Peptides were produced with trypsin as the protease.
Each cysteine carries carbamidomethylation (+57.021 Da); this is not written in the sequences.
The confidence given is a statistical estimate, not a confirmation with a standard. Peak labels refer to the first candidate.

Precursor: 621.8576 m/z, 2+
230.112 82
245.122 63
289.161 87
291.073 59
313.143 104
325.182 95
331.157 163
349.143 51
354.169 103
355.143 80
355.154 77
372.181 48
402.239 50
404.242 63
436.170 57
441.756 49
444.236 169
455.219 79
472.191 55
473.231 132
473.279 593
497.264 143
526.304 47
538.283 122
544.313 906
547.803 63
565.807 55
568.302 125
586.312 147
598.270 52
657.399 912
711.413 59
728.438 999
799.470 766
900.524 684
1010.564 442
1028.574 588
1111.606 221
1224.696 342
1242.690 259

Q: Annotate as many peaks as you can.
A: 289.161 y2 +NR, 402.239 y3 +I, 473.279 y4 +A, 544.313 y5 +A, 657.399 y6 +L, 728.438 y7 +A, 799.470 y8 +A, 900.524 y9 +T, 1028.574 y10 +Q, 444.236 b4, 586.312 b6 +AA, 711.413 y7-NH3, 441.756 y9-H2O²⁺, 1010.564 y10-H2O, 1111.606 y11-H2O, 325.182 b3-H2O, 497.264 b5-H2O, 568.302 b6-H2O, 230.112 int(TQ), 331.157 int(TQT)

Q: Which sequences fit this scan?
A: ITQTAALAAINR, almost certain

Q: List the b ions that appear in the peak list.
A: b4 and b6.

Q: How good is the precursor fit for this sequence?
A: The calculated m/z equals 621.8619; accordingly, the error equals -6.9 ppm.